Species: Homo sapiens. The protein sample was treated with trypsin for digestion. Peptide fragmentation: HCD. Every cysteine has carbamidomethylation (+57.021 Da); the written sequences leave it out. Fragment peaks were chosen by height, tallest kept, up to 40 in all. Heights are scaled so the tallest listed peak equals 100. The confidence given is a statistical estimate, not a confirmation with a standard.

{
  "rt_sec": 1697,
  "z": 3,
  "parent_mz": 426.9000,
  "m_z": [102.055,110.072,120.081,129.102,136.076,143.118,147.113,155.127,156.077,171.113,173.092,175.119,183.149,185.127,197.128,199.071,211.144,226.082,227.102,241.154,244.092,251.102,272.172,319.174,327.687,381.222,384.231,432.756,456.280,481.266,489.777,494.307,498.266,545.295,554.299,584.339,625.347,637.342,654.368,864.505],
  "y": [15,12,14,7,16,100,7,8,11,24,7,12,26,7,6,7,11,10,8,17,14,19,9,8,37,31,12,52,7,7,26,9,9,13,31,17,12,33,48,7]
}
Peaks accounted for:
102.06 E immonium
143.12 a2
171.11 b2
175.12 y1
183.15 internal PL-CO
211.14 internal PL
226.08 internal EN-H2O
227.10 internal PE
244.09 internal EN
272.17 y2
319.17 y5-NH3++
327.69 y5++
384.23 y6++
432.76 y7++
481.27 y8-NH3++
489.78 y8++
545.30 y9-H2O++
554.30 y9++
637.34 y5-NH3
654.37 y5
864.51 y7
Candidate sequences:
1. GLENPLPERPR via the M+1 peak - 90%
PTMs: none; Formula: C55H92N18O17; Monoisotopic mass: 1276.6888 Da; Share of listed intensity explained: 69%; Cleavages seen: 7 of 10